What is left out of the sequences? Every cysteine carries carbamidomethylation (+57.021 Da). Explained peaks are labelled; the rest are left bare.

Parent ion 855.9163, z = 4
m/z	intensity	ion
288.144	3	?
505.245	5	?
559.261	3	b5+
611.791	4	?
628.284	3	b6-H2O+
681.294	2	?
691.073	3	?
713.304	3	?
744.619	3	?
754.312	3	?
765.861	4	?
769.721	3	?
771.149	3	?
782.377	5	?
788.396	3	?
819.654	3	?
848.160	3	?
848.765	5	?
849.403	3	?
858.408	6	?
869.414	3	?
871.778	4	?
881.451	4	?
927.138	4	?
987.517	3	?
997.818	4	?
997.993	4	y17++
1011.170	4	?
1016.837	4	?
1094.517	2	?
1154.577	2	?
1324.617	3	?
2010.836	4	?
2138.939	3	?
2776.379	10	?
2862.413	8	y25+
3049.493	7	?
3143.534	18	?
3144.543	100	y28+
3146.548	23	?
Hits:
- FEPGQSYAGVVQYSHSQM[Oxidation]QEHVSLRSPSIR 60%

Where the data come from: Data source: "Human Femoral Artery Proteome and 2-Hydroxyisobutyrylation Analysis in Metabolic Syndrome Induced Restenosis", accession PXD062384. Sample species: Homo sapiens. Proteins were digested with trypsin. Source instrument: timsTOF Pro. Multiply charged fragments may be listed at their singly charged m/z, since the data were charge-deconvoluted.